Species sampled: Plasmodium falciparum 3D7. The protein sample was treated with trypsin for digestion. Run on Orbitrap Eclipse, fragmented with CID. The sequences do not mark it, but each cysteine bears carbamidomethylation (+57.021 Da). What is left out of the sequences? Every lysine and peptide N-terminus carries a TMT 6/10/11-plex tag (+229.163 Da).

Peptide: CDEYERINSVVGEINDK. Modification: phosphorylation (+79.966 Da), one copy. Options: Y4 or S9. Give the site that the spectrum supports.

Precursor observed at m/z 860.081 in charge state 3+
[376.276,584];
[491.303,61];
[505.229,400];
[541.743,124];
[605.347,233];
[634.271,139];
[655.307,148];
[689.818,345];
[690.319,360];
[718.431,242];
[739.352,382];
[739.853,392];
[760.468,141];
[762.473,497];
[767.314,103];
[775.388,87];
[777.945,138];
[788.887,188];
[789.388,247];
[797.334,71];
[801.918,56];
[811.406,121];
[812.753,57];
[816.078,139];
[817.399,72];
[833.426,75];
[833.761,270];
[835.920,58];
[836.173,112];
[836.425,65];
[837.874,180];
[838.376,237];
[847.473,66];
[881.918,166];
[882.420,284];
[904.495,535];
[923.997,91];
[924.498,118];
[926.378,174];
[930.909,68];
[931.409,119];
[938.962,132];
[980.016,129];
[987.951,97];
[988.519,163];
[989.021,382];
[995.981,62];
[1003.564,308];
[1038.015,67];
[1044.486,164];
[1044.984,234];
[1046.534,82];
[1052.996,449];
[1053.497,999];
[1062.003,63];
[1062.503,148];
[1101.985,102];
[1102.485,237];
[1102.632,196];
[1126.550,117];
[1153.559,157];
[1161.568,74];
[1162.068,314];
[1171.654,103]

b6 2+ at 541.743, b8 2+ at 655.307 and b5 at 926.378 can be matched with the modification on S9, but not with it on Y4. It is on S9, making the peptide CDEYERINS[+79.9663]VVGEINDK.

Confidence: 99%
What each peak is: 376.276 [y1], 491.303 [y2], 505.229 [b2], 541.743 [b6 2+], 605.347 [y3], 634.271 [b3], 655.307 [b8 2+], 689.818 [b9-H3PO4 2+], 690.319 [b9-H3PO4 2+ M+1], 718.431 [y4], 739.352 [b10-H3PO4 2+], 739.853 [b10-H3PO4 2+ M+1], 777.945 [y12-H3PO4 2+], 788.887 [b11-H3PO4 2+], 789.388 [b11-H3PO4 2+ M+1], 797.334 [b4], 817.399 [b12-H3PO4 2+], 837.874 [b11 2+], 838.376 [b11 2+ M+1], 847.473 [y5], 881.918 [b13-H3PO4 2+], 882.420 [b13-H3PO4 2+ M+1], 904.495 [y6], 923.997 [y14-H3PO4 2+], 924.498 [y14-H3PO4 2+ M+1], 926.378 [b5], 930.909 [b13 2+], 931.409 [b13 2+ M+1], 988.519 [y15-H3PO4 2+], 989.021 [y15-H3PO4 2+ M+1], 1003.564 [y7], 1052.996 [b16-H3PO4 2+], 1053.497 [b16-H3PO4 2+ M+1], 1101.985 [b16 2+], 1102.485 [b16 2+ M+1], 1102.632 [y8], 1171.654 [y9-H3PO4]